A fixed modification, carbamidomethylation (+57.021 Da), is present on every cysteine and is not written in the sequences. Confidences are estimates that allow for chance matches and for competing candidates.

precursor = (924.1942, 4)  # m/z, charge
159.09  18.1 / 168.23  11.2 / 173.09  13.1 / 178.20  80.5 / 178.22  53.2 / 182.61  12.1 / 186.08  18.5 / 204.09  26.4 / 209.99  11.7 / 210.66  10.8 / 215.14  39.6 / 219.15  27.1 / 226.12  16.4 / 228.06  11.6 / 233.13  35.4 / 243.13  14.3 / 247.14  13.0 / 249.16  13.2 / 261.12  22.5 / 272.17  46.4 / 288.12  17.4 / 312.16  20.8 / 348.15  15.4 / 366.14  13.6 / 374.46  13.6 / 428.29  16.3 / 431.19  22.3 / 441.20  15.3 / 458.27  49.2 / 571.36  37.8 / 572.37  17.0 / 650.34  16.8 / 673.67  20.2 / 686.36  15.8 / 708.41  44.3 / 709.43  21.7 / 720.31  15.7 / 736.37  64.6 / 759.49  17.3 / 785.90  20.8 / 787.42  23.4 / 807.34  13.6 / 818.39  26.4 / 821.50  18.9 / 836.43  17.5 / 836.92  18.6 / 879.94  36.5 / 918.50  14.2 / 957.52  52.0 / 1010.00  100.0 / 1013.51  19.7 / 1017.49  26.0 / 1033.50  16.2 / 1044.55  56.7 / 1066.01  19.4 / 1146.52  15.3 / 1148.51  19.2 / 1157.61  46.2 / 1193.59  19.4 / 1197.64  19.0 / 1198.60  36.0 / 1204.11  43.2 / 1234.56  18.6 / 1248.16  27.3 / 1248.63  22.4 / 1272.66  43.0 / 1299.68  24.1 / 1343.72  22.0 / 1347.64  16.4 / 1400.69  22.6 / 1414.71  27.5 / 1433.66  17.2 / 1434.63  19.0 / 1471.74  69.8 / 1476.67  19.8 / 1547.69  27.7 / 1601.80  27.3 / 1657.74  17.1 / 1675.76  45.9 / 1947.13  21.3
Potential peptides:
- ELSEAEQATRTMEAQPYSTVGN[Deamidated]SNNYLHLSVPR, probability 98%
Calculated monoisotopic mass: 3692.7377 Da | Precursor error: +2.7 ppm | Share of listed intensity explained: 40% | Bond coverage: 16 of 32 | Precursor neutral mass: 3692.748 Da
Annotation:
215.14  a2
243.13  b2
272.17  y2
288.12  int(SEA)
312.16  b3-H2O
348.15  int(PYS)
441.20  b4-H2O
458.27  y4
571.36  y5
650.34  y11++
673.67  y18+++
708.41  y6
736.37  y13++
785.90  y14++
821.50  y7
836.43  y15++
879.94  y16++
1010.00  y18++
1299.68  y11
1347.64  b12
1414.71  y12
1471.74  y13
1476.67  b13
1547.69  b14
1657.74  b15-H2O
1675.76  b15

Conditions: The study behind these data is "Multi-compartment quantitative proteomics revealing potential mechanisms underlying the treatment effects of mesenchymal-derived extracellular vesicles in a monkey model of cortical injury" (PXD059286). The origin of the sample is Macaca mulatta. Sample conditions: material: depleted plasma; health: cortical injury of primary motor cortex; time: 14 days after injury (before second infusion). Proteolytic enzyme: trypsin. Instrument: Orbitrap Fusion Lumos, HCD.